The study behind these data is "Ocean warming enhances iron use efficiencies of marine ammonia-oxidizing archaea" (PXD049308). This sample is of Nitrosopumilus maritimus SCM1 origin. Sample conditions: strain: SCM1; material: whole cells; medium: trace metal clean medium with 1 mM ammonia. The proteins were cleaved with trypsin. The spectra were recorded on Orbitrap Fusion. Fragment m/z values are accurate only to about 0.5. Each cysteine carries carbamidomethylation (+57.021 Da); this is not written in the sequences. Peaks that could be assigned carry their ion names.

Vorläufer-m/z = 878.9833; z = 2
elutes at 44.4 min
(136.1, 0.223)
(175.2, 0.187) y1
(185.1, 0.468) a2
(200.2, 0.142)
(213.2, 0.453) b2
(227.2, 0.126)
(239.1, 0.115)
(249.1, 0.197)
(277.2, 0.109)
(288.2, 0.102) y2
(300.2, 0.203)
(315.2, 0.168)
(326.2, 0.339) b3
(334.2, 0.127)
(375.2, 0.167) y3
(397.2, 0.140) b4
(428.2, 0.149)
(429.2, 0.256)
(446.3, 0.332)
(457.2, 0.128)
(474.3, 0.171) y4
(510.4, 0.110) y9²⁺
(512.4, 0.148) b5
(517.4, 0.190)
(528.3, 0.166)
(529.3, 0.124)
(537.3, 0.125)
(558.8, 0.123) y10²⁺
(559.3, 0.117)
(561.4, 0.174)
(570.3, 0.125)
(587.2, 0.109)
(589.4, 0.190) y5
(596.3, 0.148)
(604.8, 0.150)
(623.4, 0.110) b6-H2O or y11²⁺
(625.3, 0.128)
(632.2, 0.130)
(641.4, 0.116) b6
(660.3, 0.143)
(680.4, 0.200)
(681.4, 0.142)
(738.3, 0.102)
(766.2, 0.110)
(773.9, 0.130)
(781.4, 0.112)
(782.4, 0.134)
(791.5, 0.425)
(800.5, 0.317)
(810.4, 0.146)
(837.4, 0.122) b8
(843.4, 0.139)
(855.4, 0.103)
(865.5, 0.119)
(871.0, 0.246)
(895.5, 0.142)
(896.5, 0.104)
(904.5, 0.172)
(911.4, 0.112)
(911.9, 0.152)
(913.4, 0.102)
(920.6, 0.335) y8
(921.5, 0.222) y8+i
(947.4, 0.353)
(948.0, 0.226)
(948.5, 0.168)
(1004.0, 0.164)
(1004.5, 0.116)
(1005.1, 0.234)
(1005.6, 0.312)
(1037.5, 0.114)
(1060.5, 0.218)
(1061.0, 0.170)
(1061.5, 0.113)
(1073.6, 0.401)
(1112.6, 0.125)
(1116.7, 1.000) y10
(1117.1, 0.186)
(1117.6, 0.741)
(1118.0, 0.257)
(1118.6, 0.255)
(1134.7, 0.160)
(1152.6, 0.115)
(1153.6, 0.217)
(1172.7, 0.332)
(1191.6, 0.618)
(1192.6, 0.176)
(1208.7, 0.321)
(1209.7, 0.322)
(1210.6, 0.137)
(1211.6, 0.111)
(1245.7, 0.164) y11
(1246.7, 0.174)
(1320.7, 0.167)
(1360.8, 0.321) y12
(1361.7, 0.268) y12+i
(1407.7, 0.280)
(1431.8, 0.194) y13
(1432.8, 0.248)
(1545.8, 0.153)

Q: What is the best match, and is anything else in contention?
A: VILADEPVSMLDVSIR
Confidence: firm, 99%

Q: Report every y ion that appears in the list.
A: y1, y2, y3, y4, y5, y8, y9, y10, y11, y12 and y13.

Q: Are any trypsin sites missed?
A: Missed cleavages: none.

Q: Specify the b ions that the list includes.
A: b2, b3, b4, b5, b6 and b8.

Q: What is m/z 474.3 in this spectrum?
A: For m/z 474.3, the assignment is y4: the last 4 residues (VSIR), charge 1+.